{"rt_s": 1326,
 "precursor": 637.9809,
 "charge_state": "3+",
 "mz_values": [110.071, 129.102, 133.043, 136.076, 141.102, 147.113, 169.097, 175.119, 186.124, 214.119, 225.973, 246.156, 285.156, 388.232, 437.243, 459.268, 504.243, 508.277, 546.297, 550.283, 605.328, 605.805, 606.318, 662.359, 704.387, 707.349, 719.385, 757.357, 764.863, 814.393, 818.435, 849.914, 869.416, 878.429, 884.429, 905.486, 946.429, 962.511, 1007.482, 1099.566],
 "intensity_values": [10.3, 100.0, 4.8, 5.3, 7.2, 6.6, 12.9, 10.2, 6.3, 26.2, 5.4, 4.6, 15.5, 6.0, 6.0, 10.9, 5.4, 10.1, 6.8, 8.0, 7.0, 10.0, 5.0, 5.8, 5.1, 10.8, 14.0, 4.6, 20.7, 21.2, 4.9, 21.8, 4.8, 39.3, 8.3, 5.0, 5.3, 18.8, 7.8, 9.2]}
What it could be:
1. [Carbamidomethyl]-VGAVDADQHGSVGGPYGIR - 75%
Precursor neutral mass: 1910.921 Da
Annotation: 129.102 = a1, 878.429 = y18²⁺, 214.119 = b2, 849.914 = y17²⁺, 814.393 = y16²⁺, 764.863 = y15²⁺, 962.511 = y10, 285.156 = b3, 719.385 = y7, 707.349 = y14²⁺, 110.071 = Imm-H, 175.119 = y1, 605.805 = y12-NH3²⁺, 1099.566 = y11, 550.283 = y11²⁺, 186.124 = a2, 662.359 = y6, 136.076 = Imm-Y, 905.486 = y9, 869.416 = b18²⁺

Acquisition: Sample: Scophthalmus maximus. Proteolysis: trypsin. MS2 spectra: HCD, acquired on Q Exactive HF.